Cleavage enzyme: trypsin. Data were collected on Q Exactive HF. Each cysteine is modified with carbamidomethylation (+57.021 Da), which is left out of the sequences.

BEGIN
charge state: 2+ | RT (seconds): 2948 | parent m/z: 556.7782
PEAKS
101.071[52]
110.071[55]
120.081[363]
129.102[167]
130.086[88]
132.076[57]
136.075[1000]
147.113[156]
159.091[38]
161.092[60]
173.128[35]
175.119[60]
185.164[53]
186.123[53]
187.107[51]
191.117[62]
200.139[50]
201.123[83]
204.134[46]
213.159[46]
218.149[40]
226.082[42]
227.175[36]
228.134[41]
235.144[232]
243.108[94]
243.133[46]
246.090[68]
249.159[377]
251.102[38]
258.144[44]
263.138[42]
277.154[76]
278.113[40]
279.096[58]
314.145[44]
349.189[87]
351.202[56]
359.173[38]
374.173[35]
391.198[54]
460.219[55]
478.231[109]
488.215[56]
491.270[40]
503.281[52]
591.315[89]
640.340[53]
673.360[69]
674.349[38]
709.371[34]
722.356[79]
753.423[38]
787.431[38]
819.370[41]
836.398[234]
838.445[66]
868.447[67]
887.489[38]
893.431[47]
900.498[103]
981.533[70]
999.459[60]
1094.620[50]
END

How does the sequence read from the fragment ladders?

Precursor neutral mass is 1111.542 Da (m/z 556.7782, charge state 2+).

y fragments, read from the C-terminus, starting with one water and one proton (19.018):
y1 147.113: +128.095 = K
y2 218.149: +71.036 = A
y3 349.189: +131.040 = M
y4 478.231: +129.042 = E
y5 591.315: +113.084 = L/I
y6 722.356: +131.041 = M
y7 836.398: +114.042 = N
y8 999.459: +163.061 = Y
Subtract the last y ion from the whole peptide (MH+): 113.09 = L/I

With a proton (1.007) as the starting point, the b ladder from the N-terminus reads:
b2 277.154: +276.147 = a gap consistent with L/I + Y
b3 391.198: +114.044 = N

With a calculated mass of 1111.541 Da, LYNMIEMAK is the matched peptide. The ladders do not distinguish L from I.

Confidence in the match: high
Peaks accounted for:
m/z 129.10: y1-H2O
m/z 130.09: y1-NH3
m/z 136.08: imm Y
m/z 147.11: y1
m/z 200.14: y2-H2O
m/z 201.12: y2-NH3
m/z 218.15: y2
m/z 243.13: IE internal
m/z 246.09: NM internal
m/z 249.16: a2
m/z 277.15: b2
m/z 278.11: YN internal
m/z 349.19: y3
m/z 359.17: NMI internal
m/z 374.17: b3-NH3
m/z 391.20: b3
m/z 460.22: y4-H2O
m/z 478.23: y4
m/z 488.22: NMIE internal
m/z 591.32: y5
m/z 722.36: y6
m/z 819.37: y7-NH3
m/z 836.40: y7
m/z 999.46: y8